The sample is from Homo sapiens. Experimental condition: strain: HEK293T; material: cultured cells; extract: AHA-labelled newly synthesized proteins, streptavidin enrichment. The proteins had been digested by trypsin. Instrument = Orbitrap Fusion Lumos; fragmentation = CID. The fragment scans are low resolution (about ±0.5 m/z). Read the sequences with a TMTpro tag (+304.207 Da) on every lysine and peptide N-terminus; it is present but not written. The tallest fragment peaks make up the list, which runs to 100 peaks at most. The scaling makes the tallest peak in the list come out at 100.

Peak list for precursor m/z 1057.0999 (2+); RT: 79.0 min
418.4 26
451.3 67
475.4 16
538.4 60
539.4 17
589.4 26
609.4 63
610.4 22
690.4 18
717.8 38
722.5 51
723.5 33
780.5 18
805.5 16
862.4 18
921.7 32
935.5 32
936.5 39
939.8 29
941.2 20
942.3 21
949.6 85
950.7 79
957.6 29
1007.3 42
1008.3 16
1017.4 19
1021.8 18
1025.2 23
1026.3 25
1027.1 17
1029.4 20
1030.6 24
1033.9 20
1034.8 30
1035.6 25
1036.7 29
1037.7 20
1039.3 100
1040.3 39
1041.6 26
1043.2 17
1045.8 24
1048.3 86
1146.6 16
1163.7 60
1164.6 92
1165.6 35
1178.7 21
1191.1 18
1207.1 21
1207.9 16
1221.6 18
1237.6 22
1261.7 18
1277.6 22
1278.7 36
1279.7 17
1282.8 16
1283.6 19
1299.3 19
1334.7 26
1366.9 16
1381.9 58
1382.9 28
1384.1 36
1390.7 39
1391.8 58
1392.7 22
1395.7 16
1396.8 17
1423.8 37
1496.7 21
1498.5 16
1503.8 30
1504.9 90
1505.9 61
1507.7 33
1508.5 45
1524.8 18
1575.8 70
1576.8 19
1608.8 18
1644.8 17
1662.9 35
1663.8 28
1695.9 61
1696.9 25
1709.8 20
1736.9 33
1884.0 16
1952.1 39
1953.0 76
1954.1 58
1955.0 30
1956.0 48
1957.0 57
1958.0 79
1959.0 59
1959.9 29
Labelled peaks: y(1) +K (451.3), y(2) +S (538.4), y(3) +A (609.4), y(4) +L (722.5), y(8) (1178.7), y(10) +GM (1366.9), y(11) +G (1423.8), y(12) +T (1524.8), y(14) +GN (1695.9), b(1) +I (418.4), b(2) +G (475.4), b(3) +N (589.4), b(4) +T (690.4), b(7) +GGM (935.5), b(9) +LD (1163.7), b(10) +N[Deamidated] (1278.7), b(11) +I (1391.8), b(12) +L (1504.9), b(13) +A (1575.8), b(14) +S (1662.9), b(8)-H2O (1030.6), b(9)-NH3 (1146.6), b(10)-NH3 (1261.7), b(14)-H2O (1644.8), precursor-H2O++ (1048.3), y(2) iso1 (539.4), y(3) iso1 (610.4), b(10) iso1 (1279.7), b(11) iso1 (1392.7), b(12) iso1 (1505.9), b(13) iso1 (1576.8), b(14) iso1 (1663.8), y(14) iso1 (1696.9)
Leading candidate: IGNTGGMLDN[Deamidated]ILASK - high
Modified residues: deamidation on N10; Precursor error: +5.0 ppm; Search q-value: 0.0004; Species: Homo sapiens; Neutral mass: 2112.185 Da